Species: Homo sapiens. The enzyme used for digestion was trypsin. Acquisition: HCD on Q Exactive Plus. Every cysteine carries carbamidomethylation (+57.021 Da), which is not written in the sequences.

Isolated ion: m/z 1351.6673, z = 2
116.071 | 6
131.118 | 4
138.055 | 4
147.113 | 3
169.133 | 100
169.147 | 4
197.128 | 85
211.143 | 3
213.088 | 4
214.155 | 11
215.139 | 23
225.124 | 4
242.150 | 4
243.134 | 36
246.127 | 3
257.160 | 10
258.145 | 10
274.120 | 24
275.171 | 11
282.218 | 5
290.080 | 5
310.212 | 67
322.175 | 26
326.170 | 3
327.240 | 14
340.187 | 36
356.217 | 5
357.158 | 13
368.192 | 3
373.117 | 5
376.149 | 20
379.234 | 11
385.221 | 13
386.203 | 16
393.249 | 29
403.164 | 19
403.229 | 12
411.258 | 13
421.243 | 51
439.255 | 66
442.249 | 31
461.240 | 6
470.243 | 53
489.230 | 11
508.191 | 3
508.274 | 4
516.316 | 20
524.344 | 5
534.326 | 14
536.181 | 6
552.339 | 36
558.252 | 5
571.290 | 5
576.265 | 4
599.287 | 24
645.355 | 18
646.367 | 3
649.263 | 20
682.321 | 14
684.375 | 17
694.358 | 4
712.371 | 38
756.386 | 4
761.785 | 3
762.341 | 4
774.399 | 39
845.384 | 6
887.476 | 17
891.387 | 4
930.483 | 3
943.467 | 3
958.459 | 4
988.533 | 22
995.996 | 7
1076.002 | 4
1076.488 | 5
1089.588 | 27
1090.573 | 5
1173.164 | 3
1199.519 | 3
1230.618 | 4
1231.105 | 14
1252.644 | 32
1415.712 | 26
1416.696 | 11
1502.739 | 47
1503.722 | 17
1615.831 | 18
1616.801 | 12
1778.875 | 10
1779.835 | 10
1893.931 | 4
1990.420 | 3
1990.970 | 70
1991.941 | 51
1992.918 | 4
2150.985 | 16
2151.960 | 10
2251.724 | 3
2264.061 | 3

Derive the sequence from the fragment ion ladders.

The precursor, m/z 1351.6673 with charge state 2+, has neutral mass 2701.320 Da.

y-ion ladder, read starting at the C-terminus, from H2O plus a proton (19.018):
y1 147.113: +128.095 = K
y2 275.171: +128.058 = Q
y3 403.229: +128.058 = Q
y4 516.316: +113.087 = L/I
y5 645.355: +129.039 = E
y6 774.399: +129.044 = E
y7 887.476: +113.077 = L/I
y8 988.533: +101.057 = T
y9 1089.588: +101.055 = T
y10 1252.644: +163.056 = Y
y11 1415.712: +163.068 = Y
y12 1502.739: +87.027 = S
y13 1615.831: +113.092 = L/I
y14 1778.875: +163.044 = Y
y16 1990.970: +212.095 = possibly D + P (order not shown)
y17 2150.985: +160.015 = C(+57.02)
y18 2264.061: +113.076 = L/I
Subtracting the last y ion from MH+: 438.27 = an unassigned stretch

b fragments, read from the N-terminus, starting with one proton (1.007):
b2 243.134: +242.127 = possibly E + L/I, or K + N (order not shown)
b3 340.187: +97.053 = P
b4 439.255: +99.068 = V
b5 552.339: +113.084 = L/I
b6 712.371: +160.032 = C(+57.02)

Result: <242.127>PVLC<212.095>YLSYYTTLEELQQK, incomplete where a mass is shown. Leu and Ile weigh the same, so both are written L.

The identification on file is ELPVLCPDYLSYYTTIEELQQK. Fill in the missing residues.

EL weighs 242.127, for the gap of 242.127.
PD weighs 212.080, for the gap of 212.095.
The peptide's calculated mass is 2701.320 Da.

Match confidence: confident
Ions assigned:
147.113,y1 +K
275.171,y2 +Q
403.229,y3 +Q
516.316,y4 +L
645.355,y5 +E
774.399,y6 +E
887.476,y7 +I
988.533,y8 +T
1089.588,y9 +T
1252.644,y10 +Y
1415.712,y11 +Y
1502.739,y12 +S
1615.831,y13 +L
1778.875,y14 +Y
1893.931,y15 +D
1990.970,y16 +P
995.996,y16²⁺
2150.985,y17 +C
1076.002,y17²⁺
2264.061,y18 +L
1230.618,y20²⁺ +PV
243.134,b2 +EL
340.187,b3 +P
439.255,b4 +V
552.339,b5 +L
712.371,b6 +C
257.160,y2-H2O
258.145,y2-NH3
385.221,y3-H2O
386.203,y3-NH3
756.386,y6-H2O
225.124,b2-H2O
322.175,b3-H2O
421.243,b4-H2O
534.326,b5-H2O
694.358,b6-H2O
215.139,a2
411.258,a4
524.344,a5
684.375,a6
169.133,int. PV-CO
197.128,int. PV
211.143,int. LP
213.088,int. PD
214.155,int. LQ-CO
242.150,int. LQ
246.127,int. LC-CO
274.120,int. LC
310.212,int. LPV
373.117,int. CPD
376.149,int. PDY
470.243,int. PVLC
536.181,int. CPDY
576.265,int. PDYLS
682.321,int. PVLCPD